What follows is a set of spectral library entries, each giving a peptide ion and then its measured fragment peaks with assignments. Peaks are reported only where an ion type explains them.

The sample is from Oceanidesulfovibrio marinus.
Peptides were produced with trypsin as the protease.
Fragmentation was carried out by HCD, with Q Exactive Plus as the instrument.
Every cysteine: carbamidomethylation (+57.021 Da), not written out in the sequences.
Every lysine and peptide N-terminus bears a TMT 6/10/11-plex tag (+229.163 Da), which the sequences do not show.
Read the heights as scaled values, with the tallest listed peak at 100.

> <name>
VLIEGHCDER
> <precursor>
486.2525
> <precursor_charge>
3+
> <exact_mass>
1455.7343
#MZ | Int. % | assignment
102.055 | 18 | Imm-E
110.071 | 83 | Imm-H
112.087 | 3 | Imm-R-NH3
133.043 | 3 | Imm-C(cam)
158.092 | 3 | y(1)-NH3
167.093 | 11 | int(GH-CO)
175.119 | 30 | y(1)
195.088 | 15 | int(GH)
230.170 | 8 | intact tag
276.064 | 3 | int(CD)
286.150 | 3 | y(2)-H2O
287.134 | 3 | y(2)-NH3
301.243 | 6 | a(1)
304.161 | 100 | y(2)
329.238 | 22 | b(1)
355.117 | 2 | int(GHC)
358.642 | 24 | y(5)^2+
387.152 | 22 | y(6)^2+
413.124 | 5 | int(HCD)
414.327 | 4 | a(2)
419.188 | 10 | y(3)
439.768 | 8 | b(6)^2+
442.322 | 57 | b(2)
442.668 | 4 | y(7)-H2O^2+
451.675 | 3 | y(7)^2+
470.145 | 5 | int(GHCD)
480.248 | 6 | parent-H2O^3+
519.784 | 3 | b(7)^2+
527.411 | 3 | a(3)
555.406 | 37 | b(3)
562.194 | 4 | y(4)-NH3
564.756 | 2 | y(9)^2+
577.297 | 21 | b(8)^2+
579.218 | 48 | y(4)
641.822 | 2 | b(9)^2+
656.453 | 4 | a(4)
684.449 | 26 | b(4)
716.279 | 10 | y(5)
723.459 | 3 | b(5)-H2O
741.470 | 36 | b(5)
773.299 | 17 | y(6)
884.332 | 3 | y(7)-H2O
902.342 | 10 | y(7)
Reliability: 0.99

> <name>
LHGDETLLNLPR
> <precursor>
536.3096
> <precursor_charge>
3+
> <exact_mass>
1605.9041
#MZ | Int. % | assignment
102.055 | 10 | Imm-E
110.071 | 27 | Imm-H
175.119 | 12 | y(1)
230.170 | 13 | intact tag
240.660 | 29 | b(2)^2+
255.145 | 30 | y(2)-NH3
269.171 | 13 | b(3)^2+
272.171 | 31 | y(2)
326.684 | 92 | b(4)^2+
343.254 | 24 | b(1)
385.254 | 14 | y(3)
391.205 | 56 | b(5)^2+
432.724 | 100 | b(6)-H2O^2+
441.729 | 54 | b(6)^2+
480.314 | 22 | b(2)
489.266 | 9 | b(7)-H2O^2+
499.298 | 76 | y(4)
612.382 | 98 | y(5)
652.360 | 19 | b(4)
725.467 | 29 | y(6)
781.402 | 15 | b(5)
826.515 | 22 | y(7)
864.443 | 13 | b(6)-H2O
882.449 | 13 | b(6)
Reliability: 0.99

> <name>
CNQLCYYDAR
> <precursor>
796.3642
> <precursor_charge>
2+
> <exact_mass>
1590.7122
#MZ | Int. % | assignment
112.087 | 2 | Imm-R-NH3
133.043 | 1 | Imm-C(cam)
136.076 | 8 | Imm-Y
157.108 | 1 | y(1)-H2O
158.092 | 4 | y(1)-NH3
175.119 | 14 | y(1)
229.129 | 5 | y(2)-NH3
230.170 | 11 | intact tag
246.156 | 100 | y(2)
344.156 | 3 | y(5)^2+
361.182 | 2 | y(3)
362.205 | 3 | a(1)
390.200 | 6 | b(1)
442.160 | 1 | int(YYD)
504.243 | 3 | b(2)
507.218 | 1 | y(4)-NH3
604.305 | 2 | a(3)
632.301 | 7 | b(3)
687.305 | 1 | y(5)
745.386 | 7 | b(4)
787.354 | 1 | parent-H2O^2+
787.852 | 6 | parent-NH3^2+
847.340 | 2 | y(6)
877.420 | 1 | a(5)
905.417 | 6 | b(5)
960.423 | 2 | y(7)
1068.479 | 4 | b(6)
1202.524 | 2 | y(9)
1231.543 | 2 | b(7)
1329.545 | 1 | b(8)-NH3
1346.570 | 21 | b(8)
Reliability: 0.99

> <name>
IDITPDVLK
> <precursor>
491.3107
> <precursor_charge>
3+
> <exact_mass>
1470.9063
#MZ | Int. % | assignment
185.092 | 13 | int(PD-CO)
213.087 | 66 | int(PD)
230.170 | 18 | intact tag
245.183 | 4 | y(2)^2+
312.155 | 19 | int(PDV)
315.258 | 4 | a(1)
343.254 | 8 | b(1)
359.247 | 2 | y(1)-NH3
376.275 | 100 | y(1)
400.757 | 17 | y(5)^2+
458.280 | 48 | b(2)
489.359 | 80 | y(2)
543.370 | 5 | a(3)
571.364 | 43 | b(3)
588.427 | 25 | y(3)
644.417 | 6 | a(4)
654.402 | 11 | b(4)-H2O
672.412 | 52 | b(4)
703.454 | 19 | y(4)
800.507 | 13 | y(5)
884.491 | 33 | b(6)
983.560 | 6 | b(7)
Reliability: 0.99